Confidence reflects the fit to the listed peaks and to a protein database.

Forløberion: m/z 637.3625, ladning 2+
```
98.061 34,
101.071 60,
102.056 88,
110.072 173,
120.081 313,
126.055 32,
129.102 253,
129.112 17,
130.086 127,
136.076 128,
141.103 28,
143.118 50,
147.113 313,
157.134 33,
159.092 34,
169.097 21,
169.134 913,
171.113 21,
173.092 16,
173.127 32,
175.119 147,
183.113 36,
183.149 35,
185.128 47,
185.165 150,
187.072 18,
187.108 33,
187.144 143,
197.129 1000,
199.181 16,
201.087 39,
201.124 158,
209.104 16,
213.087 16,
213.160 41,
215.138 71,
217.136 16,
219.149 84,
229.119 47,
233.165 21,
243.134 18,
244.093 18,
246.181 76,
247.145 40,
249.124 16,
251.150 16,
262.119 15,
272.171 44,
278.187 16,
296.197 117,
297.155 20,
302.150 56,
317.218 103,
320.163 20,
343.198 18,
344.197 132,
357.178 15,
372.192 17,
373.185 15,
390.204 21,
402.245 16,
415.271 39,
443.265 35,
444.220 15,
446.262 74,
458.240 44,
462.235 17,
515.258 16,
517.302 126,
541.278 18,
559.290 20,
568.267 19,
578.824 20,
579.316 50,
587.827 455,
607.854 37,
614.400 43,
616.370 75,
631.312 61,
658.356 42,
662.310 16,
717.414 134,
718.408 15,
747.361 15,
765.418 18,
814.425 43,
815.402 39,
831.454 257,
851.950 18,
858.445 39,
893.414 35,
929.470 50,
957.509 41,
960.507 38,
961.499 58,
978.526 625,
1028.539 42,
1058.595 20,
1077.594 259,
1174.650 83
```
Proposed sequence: VPVFNTVAEAVK
Est. probability: 99%
PTMs: none | Chemical formula: C59H96N14O17 | Cleavages seen: 11 of 11 | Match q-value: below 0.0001 | Source protein: Succinate--CoA ligase [ADP-forming] subunit alpha (sucD, Q1D6I8) | Species: Myxococcus xanthus
Fragment annotation:
  147.113 y(1)+ +K
  246.181 y(2)+ +V
  317.218 y(3)+ +A
  446.262 y(4)+ +E
  517.302 y(5)+ +A
  616.370 y(6)+ +V
  717.414 y(7)+ +T
  831.454 y(8)+ +N
  978.526 y(9)+ +F
  1077.594 y(10)+ +V
  1174.650 y(11)+ +P
  587.827 y(11)++
  197.129 b(2)+ +VP
  296.197 b(3)+ +V
  443.265 b(4)+ +F
  658.356 b(6)+ +NT
  957.509 b(9)+ +VAE
  1028.539 b(10)+ +A
  129.102 y(1)-H2O+
  130.086 y(1)-NH3+
  814.425 y(8)-NH3+
  960.507 y(9)-H2O+
  961.499 y(9)-NH3+
  578.824 y(11)-H2O++
  579.316 y(11)-NH3++
  278.187 b(3)-H2O+
  169.134 a(2)+
  415.271 a(4)+
  143.118 int(VA-CO)
  171.113 int(VA)
  173.092 int(AE-CO)
  173.127 int(TV-CO)
  183.113 int(TV-H2O)
  201.087 int(AE)
  201.124 int(TV)
  219.149 int(VF-CO)
  247.145 int(VF)
  262.119 int(FN)
  344.197 int(PVF)
  458.240 int(PVFN)
  462.235 int(VFNT)
  559.290 int(PVFNT)
  102.056 Imm-E
  120.081 Imm-F

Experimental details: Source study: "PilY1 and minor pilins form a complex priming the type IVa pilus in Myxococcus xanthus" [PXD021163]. Source species: Myxococcus xanthus DK 1622. Sample conditions: strain: DK1622 derivative. Enzyme used for proteolysis: trypsin. Instrument = Q Exactive.